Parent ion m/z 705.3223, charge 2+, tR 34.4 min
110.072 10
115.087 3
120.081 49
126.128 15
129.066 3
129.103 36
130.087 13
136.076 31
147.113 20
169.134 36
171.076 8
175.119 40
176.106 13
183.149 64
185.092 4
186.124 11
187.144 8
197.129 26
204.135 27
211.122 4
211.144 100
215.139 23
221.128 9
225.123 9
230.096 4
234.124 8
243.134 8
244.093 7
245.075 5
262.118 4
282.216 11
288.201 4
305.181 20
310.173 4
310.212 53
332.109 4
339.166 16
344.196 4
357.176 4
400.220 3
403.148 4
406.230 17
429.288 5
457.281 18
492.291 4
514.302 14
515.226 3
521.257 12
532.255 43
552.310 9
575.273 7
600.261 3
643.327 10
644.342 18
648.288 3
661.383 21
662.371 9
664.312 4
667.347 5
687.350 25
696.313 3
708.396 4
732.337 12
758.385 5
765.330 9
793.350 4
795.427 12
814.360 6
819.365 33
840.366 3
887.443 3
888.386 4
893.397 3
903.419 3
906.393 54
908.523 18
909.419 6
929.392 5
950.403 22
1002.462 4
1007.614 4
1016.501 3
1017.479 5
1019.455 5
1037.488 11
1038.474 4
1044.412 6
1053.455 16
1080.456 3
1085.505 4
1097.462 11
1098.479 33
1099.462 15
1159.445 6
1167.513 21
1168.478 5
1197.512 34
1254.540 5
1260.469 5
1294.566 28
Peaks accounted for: y1 +R 175.12, y4 +PME 532.26, y6 +AE 732.34, y7 +S 819.37, y8 +S 906.39, y9 +F 1053.46, y10 +N 1167.51, b2 +EI 243.13, b3 +N 357.18, y4-NH3 515.23, y8-H2O 888.39, b2-H2O 225.12, b3-H2O 339.17, a2 215.14, p-H2O++ 696.31, imm. F 120.08
Ranked matches:
1. EINFSSAEPMER (confidence 99%)
PTMs: none | Error: +0.5 ppm | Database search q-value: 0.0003

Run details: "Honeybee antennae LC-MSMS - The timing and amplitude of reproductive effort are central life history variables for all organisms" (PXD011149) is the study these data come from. The biological source of the sample is Apis mellifera. Protease: trypsin. Analysis was carried out on Q Exactive.